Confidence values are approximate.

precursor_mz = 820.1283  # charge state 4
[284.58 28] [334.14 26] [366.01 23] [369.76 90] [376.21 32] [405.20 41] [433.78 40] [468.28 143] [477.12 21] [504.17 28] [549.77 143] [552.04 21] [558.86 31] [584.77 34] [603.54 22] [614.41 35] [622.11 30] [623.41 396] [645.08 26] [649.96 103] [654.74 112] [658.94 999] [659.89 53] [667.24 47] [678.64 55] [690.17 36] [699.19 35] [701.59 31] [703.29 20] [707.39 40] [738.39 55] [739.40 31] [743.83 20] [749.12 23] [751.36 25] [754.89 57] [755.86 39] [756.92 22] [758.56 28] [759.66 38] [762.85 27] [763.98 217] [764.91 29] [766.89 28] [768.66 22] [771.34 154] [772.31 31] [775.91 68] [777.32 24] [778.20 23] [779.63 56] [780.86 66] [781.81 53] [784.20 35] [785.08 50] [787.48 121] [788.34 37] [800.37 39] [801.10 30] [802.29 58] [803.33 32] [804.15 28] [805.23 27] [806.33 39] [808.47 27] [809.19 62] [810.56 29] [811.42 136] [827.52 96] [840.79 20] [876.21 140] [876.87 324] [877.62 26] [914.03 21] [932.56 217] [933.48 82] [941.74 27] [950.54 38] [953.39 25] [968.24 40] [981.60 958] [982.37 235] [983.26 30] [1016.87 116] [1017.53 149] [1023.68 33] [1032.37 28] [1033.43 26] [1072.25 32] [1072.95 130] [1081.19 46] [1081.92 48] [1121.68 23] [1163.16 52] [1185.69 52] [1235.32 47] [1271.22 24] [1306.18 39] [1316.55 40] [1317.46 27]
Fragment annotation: 876.21 (y(15) 2+), 981.60 (y(17) 2+ +PL), 654.74 (y(17) 3+), 1016.87 (y(18) 2+ +A), 667.24 (b(4)), 738.39 (b(5) +A), 369.76 (b(5) 2+), 953.39 (b(8) +AGS), 623.41 (b(10) 2+ +YE), 1316.55 (b(11) +A), 658.94 (b(11) 2+), 763.98 (b(13) 2+ +PL), 827.52 (y(15)-H3PO4 2+), 649.96 (b(11)-H2O 2+), 1072.95 (y(19)-NH3 2+ or y(19)-H2O 2+), 1317.46 (b(11) isotope)
Likeliest peptide: (tmt)-SHNVAAGSYEAPLPPGSFHGDFAYGT(ph)YR (50%); else (tmt)-SHNVAAGSYEAPLPPGSFHGDFAY(ph)GTYR (15%); else (tmt)-SHNVAAGSYEAPLPPGS(ph)FHGDFAYGTYR (15%); else (tmt)-SHNVAAGSYEAPLPPGSFHGDFAYGTY(ph)R (15%)
Source protein: Protein transport protein Sec16A (SEC16A, O15027); Location: 1382-1409; Protein's organism: Homo sapiens

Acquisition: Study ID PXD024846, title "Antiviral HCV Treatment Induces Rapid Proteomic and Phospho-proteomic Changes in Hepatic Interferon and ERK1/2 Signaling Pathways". The sample was taken from Homo sapiens. Recorded for this sample: material: liver biopsy; clinical group: chronic hepatitis C virus infection; treatment: before and after direct-acting antiviral therapy mixed in TMT plex. Data acquired on Orbitrap Fusion. Fragments were measured at unit resolution, so match them within 0.5 m/z.